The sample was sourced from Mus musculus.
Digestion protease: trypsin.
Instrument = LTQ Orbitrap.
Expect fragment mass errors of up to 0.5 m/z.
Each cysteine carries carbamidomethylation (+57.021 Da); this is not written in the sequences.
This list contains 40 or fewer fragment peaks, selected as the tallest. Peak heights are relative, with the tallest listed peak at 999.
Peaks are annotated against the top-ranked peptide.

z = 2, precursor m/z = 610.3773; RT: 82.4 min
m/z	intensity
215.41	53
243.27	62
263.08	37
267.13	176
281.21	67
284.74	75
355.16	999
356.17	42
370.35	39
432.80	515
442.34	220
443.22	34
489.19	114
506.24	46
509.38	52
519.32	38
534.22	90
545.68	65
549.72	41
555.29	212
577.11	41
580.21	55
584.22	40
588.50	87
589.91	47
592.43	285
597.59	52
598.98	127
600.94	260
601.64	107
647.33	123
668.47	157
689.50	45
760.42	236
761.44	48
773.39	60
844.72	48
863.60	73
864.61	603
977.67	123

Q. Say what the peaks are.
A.
| m/z | ion |
|---|---|
| 355.16 | y3 |
| 864.61 | y8 |
| 432.80 | y8^2+ |
| 760.42 | b7-H2O |
| 442.34 | y4 |
| 555.29 | y5 |
| 267.13 | y2-NH3 |
| 668.47 | y6 |
| 977.67 | y9 |
| 647.33 | b6-H2O |
| 489.19 | y9^2+ |
| 601.64 | precursor-H2O^2+ |
| 534.22 | b5-H2O |
| 243.27 | b2 |
| 761.44 | b7-H2O isotope |
| 443.22 | y4 isotope |

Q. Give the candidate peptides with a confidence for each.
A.
1. ELLPVLISAMK[Label:13C(6)] | 0.99

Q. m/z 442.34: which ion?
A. The peak at m/z 442.34 belongs to y4, i.e. the last 4 residues (SAMK), charge 1+.

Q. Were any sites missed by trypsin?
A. No site was missed.

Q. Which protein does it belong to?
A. Vinculin (Vcl, Q64727), residues 200 to 210.